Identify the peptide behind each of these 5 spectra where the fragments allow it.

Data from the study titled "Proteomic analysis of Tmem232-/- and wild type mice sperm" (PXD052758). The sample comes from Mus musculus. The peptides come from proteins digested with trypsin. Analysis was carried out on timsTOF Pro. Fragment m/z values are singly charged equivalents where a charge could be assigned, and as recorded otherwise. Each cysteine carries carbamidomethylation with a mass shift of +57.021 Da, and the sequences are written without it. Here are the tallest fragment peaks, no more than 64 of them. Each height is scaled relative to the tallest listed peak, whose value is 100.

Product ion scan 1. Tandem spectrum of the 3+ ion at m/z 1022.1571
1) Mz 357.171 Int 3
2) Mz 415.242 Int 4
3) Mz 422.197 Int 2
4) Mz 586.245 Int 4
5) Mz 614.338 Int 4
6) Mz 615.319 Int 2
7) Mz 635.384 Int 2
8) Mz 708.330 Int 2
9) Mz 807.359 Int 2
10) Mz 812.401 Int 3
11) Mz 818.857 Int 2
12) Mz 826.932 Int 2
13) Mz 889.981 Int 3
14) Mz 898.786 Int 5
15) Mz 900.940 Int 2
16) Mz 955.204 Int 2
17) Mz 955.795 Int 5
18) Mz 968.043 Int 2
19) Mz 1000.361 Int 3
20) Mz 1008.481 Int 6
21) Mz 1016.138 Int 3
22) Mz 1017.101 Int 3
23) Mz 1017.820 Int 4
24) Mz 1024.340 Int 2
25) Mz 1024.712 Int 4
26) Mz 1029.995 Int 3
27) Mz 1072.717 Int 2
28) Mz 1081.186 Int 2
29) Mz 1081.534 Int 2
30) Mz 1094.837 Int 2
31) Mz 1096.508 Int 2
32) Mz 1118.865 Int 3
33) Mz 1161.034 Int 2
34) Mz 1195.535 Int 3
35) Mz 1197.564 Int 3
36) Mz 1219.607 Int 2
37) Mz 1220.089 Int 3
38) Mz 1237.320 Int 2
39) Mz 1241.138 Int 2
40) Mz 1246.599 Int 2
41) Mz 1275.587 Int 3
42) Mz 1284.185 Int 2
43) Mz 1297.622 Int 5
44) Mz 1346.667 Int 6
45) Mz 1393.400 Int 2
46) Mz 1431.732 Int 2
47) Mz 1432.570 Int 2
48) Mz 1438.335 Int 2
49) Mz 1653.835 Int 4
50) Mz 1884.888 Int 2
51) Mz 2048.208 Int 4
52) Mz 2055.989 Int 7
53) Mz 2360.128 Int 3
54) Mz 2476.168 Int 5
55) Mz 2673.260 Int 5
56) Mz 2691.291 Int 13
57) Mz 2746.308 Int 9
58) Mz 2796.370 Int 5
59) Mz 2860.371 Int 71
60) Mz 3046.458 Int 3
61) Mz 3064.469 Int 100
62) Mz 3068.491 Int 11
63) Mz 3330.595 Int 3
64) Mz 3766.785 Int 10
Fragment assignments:
y5 635.384
y7^2+ 415.242
y11^2+ 614.338
y16^2+ 826.932
y24^2+ 1220.089
y29 2860.371
b11 1008.481
y27-NH3 2673.260
y29-CH4SO 2796.370
precursor-H2O^3+ 1016.138
precursor 3064.469
ID: GFP[Oxidation]GPPGPDGLP[Oxidation]GSM[Oxidation]GPP[Oxidation]GTPSVDHGFLVTR
Assignment confidence: less likely

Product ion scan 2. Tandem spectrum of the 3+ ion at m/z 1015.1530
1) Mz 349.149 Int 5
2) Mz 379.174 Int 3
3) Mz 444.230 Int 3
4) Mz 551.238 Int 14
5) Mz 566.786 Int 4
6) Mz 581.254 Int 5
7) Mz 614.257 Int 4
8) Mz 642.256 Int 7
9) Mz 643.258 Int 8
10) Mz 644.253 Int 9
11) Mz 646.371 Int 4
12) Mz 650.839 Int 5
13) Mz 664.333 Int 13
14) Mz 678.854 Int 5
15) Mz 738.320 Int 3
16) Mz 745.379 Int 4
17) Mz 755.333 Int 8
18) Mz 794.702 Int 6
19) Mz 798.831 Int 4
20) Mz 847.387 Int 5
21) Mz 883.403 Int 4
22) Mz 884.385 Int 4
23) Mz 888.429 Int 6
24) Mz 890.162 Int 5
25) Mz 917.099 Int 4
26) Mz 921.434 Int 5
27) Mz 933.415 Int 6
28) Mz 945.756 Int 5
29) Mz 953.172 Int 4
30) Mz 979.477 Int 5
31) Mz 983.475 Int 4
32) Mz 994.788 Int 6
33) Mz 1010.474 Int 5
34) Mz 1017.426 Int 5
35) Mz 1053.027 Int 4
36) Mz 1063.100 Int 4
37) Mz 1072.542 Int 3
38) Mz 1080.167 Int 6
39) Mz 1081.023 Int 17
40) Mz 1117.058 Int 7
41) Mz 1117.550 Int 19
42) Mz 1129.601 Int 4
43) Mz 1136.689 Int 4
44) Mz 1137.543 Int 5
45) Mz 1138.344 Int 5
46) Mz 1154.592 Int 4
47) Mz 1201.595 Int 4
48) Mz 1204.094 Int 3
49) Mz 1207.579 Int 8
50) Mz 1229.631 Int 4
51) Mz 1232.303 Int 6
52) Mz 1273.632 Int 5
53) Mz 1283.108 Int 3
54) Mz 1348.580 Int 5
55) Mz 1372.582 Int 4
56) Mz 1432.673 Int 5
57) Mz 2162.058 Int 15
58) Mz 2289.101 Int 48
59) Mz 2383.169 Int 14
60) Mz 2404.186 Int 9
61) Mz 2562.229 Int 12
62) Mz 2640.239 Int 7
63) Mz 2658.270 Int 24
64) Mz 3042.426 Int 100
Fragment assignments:
y6 646.371
y11 1129.601
y14^2+ 678.854
y22^2+ 1081.023
y24 2289.101
y25^2+ 1201.595
y26 2562.229
b6 642.256
b7 755.333
b9 883.403
a6 614.257
internal AGGY 349.149
ID: [Delta:H(2)C(2)]-VGDSPCIGAGGYADNNLGAVSTTGHGESILK
Assignment confidence: less likely

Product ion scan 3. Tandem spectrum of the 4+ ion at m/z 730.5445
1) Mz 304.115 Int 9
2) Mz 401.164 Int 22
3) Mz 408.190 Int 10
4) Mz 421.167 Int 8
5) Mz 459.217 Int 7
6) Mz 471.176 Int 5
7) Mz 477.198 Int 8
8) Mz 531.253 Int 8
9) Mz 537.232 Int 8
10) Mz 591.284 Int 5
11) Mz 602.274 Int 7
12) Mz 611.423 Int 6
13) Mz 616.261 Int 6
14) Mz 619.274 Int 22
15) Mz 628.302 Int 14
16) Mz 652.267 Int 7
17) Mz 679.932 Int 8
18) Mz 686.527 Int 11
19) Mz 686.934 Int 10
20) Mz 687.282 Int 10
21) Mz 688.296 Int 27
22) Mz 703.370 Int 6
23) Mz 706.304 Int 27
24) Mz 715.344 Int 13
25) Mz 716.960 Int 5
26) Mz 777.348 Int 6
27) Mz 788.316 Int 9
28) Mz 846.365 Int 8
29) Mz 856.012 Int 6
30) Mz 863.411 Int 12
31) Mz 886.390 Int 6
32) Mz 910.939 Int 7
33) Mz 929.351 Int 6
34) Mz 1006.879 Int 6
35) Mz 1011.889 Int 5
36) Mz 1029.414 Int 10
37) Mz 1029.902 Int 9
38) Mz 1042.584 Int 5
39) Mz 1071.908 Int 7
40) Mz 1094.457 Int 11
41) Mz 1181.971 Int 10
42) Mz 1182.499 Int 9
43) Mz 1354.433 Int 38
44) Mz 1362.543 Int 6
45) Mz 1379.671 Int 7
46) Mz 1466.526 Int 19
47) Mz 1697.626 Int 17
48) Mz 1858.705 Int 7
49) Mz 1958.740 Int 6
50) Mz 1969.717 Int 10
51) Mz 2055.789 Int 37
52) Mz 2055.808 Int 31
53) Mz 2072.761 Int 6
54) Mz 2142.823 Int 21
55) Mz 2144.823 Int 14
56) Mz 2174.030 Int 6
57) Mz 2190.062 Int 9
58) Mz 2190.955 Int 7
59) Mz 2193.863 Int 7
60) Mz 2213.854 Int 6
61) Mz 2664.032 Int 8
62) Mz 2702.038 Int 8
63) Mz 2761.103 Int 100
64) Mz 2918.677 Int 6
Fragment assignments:
y3 408.190
y4 537.232
y5 652.267
y15^2+ 929.351
y16 1958.740
y17 2055.808
y18 2142.823
y18^2+ 1071.908
y19 2213.854
y23 2664.032
y24 2761.103
b7 706.304
b8 777.348
b13 1362.543
b7-H2O 688.296
b9-H2O 846.365
internal TSD 304.115
internal PTSD 401.164
internal SDFA 421.167
internal PTSDFA 619.274
ID: ASPTSDFASPTYDLISSGCCQDETCK plus a sodium ion in place of a proton (+21.982 Da), site not determined
Assignment confidence: about even

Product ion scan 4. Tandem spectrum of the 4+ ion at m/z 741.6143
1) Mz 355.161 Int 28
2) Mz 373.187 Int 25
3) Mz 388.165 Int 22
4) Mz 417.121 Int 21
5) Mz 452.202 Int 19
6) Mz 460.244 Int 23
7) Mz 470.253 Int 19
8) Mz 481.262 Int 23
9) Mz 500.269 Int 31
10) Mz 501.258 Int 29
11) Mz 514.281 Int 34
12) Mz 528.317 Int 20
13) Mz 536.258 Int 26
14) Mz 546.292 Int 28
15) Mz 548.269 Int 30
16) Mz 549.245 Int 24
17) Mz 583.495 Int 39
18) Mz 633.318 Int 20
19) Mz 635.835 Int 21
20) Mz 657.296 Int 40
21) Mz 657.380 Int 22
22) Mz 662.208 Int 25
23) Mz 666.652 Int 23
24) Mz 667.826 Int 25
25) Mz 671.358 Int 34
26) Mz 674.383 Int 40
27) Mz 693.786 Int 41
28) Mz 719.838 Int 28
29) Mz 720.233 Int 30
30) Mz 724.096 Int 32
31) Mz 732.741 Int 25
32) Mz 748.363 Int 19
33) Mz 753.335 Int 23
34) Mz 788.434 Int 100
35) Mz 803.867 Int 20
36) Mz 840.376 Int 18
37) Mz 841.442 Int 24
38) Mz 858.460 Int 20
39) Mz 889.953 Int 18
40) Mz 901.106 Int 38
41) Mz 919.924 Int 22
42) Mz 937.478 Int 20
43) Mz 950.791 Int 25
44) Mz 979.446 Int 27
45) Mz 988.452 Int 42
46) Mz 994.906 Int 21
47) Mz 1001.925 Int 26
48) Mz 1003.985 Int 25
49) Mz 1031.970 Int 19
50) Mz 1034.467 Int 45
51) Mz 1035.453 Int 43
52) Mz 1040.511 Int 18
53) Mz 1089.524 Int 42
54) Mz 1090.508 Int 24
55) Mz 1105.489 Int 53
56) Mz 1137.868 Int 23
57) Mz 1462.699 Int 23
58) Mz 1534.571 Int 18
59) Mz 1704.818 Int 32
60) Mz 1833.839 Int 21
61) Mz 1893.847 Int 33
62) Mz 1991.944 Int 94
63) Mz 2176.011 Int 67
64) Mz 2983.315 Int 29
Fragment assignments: no assignments
ID: unidentified

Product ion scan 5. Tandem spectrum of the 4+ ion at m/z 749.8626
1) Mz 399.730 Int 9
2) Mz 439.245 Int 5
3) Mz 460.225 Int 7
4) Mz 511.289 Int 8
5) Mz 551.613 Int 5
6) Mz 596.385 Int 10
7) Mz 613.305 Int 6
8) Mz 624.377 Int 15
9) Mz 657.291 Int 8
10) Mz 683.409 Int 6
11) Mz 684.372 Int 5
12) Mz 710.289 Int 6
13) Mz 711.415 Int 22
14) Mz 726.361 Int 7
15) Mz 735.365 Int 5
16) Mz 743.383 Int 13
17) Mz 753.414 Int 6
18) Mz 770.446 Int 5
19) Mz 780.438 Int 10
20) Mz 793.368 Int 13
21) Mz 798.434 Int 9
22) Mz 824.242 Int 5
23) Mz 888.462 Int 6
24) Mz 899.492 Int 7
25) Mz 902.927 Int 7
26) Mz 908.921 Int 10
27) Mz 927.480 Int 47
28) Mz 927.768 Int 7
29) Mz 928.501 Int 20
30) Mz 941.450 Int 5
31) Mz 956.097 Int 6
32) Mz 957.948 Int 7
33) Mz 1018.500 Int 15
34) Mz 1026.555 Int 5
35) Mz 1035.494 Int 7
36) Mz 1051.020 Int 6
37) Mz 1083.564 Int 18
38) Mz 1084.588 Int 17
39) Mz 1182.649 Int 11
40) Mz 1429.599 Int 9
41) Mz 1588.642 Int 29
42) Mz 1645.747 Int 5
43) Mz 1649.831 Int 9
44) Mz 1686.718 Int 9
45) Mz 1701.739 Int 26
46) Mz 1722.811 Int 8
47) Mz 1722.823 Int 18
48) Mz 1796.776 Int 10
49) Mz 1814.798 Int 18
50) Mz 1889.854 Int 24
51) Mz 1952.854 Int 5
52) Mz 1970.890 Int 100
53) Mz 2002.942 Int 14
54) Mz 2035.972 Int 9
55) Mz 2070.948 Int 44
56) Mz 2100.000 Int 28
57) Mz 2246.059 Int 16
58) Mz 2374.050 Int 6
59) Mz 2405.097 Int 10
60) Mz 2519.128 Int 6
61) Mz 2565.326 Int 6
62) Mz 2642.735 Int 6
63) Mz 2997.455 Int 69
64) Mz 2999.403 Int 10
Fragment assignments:
y7 793.368
y14 1588.642
y15 1701.739
y16 1814.798
y18 1970.890
y19^2+ 1035.494
b5 511.289
b6 624.377
b7 711.415
b8 798.434
b8^2+ 399.730
b9 927.480
b10 1026.555
b11 1083.564
b12 1182.649
b19 2035.972
b19^2+ 1018.500
y4-H2O 460.225
y16-H2O 1796.776
y18-H2O 1952.854
b8-H2O 780.438
a6 596.385
a9 899.492
ID: LGRPSLSSEVGVIICDISNPASLDEMAK + a calcium ion in place of two protons (+37.947 Da) (site open)
Assignment confidence: about even